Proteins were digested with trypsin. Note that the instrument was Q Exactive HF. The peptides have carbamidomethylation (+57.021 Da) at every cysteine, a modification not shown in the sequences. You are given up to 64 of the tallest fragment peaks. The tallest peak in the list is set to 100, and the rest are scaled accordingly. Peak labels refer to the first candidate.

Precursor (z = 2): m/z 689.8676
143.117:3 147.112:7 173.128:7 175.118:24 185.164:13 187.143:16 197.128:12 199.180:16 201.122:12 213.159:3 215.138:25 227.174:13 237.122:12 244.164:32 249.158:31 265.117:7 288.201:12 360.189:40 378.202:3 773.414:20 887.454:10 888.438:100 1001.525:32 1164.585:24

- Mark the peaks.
  y1 = 175.12 | y2 = 288.20 | y7 = 773.41 | y8 = 888.44 | y9 = 1001.53 | y10 = 1164.59 | b2 = 215.14 | b3 = 378.20 | b2-18 = 197.13 | b3-18 = 360.19 | a2 = 187.14 | internal IL-28 = 199.18 | internal IL = 227.17 | internal TY-28 = 237.12 | internal TY = 265.12

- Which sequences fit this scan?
  ITYIDGEQ(+0.98)GILR (prob. 0.90)